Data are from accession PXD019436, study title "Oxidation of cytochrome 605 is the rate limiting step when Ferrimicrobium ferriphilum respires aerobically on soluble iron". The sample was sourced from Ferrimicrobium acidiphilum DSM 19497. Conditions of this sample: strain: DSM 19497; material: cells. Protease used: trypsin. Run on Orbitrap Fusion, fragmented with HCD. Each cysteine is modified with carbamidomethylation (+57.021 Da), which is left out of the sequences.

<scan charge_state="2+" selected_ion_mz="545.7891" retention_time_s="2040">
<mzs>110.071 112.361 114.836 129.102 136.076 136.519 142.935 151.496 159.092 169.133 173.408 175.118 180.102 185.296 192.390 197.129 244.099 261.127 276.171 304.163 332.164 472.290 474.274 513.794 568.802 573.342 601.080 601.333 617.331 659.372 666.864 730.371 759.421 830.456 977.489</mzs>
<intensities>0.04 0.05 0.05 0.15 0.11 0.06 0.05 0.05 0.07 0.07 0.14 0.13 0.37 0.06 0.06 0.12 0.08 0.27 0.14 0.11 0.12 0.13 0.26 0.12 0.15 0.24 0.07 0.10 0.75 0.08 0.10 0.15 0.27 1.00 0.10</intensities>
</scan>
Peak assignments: 175.118 y1 +R, 474.274 y4 +AID, 573.342 y5 +V, 759.421 y6 +W, 830.456 y7 +A, 977.489 y8 +M[+15.9949], 261.127 b2 +IM[+15.9949], 332.164 b3 +A, 197.129 b2-CH4SO, 304.163 a3, 513.794 p-CH4SO++, 159.092 imm W
Candidate: IM[+15.9949]AWVAIDR
Probability correct: 99%
Also possible: nothing close
Calculated monoisotopic mass: 1089.5641 Da | Precursor error: -0.4 ppm | Backbone bonds with an ion: 6 of 8 | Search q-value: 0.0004 | Protein: Trehalase (FEAC_05640, A0A0D8FX71) | Location: 403-411 | Protein's organism: Ferrimicrobium acidiphilum | Observed mass: 1089.564 Da | Residues the ladder does not order: A6-D8